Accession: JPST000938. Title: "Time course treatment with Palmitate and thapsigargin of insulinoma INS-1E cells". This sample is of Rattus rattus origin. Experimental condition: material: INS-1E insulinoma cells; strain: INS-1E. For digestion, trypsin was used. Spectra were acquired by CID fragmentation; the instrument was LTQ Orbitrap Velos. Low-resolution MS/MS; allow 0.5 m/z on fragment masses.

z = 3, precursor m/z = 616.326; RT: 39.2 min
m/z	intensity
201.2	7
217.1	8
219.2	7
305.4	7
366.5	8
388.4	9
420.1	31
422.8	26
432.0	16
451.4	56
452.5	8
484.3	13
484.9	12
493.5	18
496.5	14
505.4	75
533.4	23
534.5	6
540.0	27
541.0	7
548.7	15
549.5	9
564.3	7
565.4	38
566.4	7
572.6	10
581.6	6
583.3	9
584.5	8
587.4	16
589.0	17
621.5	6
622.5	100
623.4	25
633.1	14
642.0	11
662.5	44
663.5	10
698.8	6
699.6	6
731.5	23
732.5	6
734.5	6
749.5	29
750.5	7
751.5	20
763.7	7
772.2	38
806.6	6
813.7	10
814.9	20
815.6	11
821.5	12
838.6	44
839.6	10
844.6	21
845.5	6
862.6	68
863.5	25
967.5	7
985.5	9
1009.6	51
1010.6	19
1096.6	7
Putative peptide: [iTRAQ8plex]-DIESLM[Oxidation]SEGNK[iTRAQ8plex] - very high
Mods: an iTRAQ 8-plex tag on the N-terminus, oxidation on M6 and an iTRAQ 8-plex tag on K11 | Calculated monoisotopic mass: 1845.9604 Da | Explained intensity: 76% | Bond coverage: 9 of 10 | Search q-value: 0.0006
Peak labels:
201.2	7	?
217.1	8	?
219.2	7	?
305.4	7	?
366.5	8	?
388.4	9	?
420.1	31	y5++
422.8	26	b5-H2O++
432.0	16	b5++
451.4	56	y1
452.5	8	y1 isotope
484.3	13	?
484.9	12	?
493.5	18	y6++
496.5	14	b6-H2O++
505.4	75	a2 or b6++
533.4	23	b2
534.5	6	b2 isotope
540.0	27	b7-H2O++
541.0	7	?
548.7	15	?
549.5	9	?
564.3	7	?
565.4	38	y2
566.4	7	y2 isotope
572.6	10	?
581.6	6	?
583.3	9	?
584.5	8	?
587.4	16	?
589.0	17	?
621.5	6	?
622.5	100	y3
623.4	25	y3 isotope
633.1	14	b9-H2O++
642.0	11	b9++
662.5	44	b3
663.5	10	b3 isotope
698.8	6	?
699.6	6	?
731.5	23	b4-H2O
732.5	6	b4-H2O isotope
734.5	6	y4-NH3
749.5	29	b4
750.5	7	b4 isotope
751.5	20	y4
763.7	7	?
772.2	38	?
806.6	6	?
813.7	10	?
814.9	20	?
815.6	11	?
821.5	12	y5-NH3
838.6	44	y5
839.6	10	y5 isotope
844.6	21	b5-H2O
845.5	6	b5-H2O isotope
862.6	68	b5
863.5	25	b5 isotope
967.5	7	y6-H2O
985.5	9	y6
1009.6	51	b6
1010.6	19	b6 isotope
1096.6	7	b7